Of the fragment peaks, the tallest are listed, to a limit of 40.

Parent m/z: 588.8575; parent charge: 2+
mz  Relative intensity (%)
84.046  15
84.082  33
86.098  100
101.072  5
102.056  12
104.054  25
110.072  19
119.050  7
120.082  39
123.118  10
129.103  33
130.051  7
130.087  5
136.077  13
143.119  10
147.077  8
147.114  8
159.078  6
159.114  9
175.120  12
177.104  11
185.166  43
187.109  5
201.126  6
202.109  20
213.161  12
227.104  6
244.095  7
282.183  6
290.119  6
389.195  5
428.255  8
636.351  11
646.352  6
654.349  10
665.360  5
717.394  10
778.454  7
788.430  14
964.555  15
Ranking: {"LVSVINEFKK": "probable"}
Mods: none
Elemental formula: C55H93N13O15
Calculated monoisotopic mass: 1175.6914 Da
Error: +7.7 ppm
Matched intensity: 60%
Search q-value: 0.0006
Source protein: ATP synthase subunit alpha (atpA, A0R202)
Taxon: Mycolicibacterium smegmatis
Observed mass: 1175.700 Da
Order taken from the database: L1-V2, S3-V4, N6-K9
Explained peaks: L/I immonium (86.098) | a2 (185.166) | F immonium (120.082) | K-17 immonium (84.082) | y1-18 (129.103) | y8 (964.555) | E-18 immonium (84.046) | E immonium (102.056) | b2 (213.161) | int(VS-28) (159.114) | y1 (147.114) | int(NE) (244.095) | y6 (778.454) | b3-18 (282.183) | y1-17 (130.087) | int(VS) (187.109) | y5 (665.360)

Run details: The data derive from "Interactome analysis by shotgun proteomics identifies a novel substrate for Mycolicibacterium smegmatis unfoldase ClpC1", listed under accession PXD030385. The material is from Mycolicibacterium smegmatis MC2 155. Experimental condition: strain: MC2155; treatment: anti-FLAG co-immunoprecipitation. Proteolysis: trypsin. What were the spectra measured on? Q Exactive.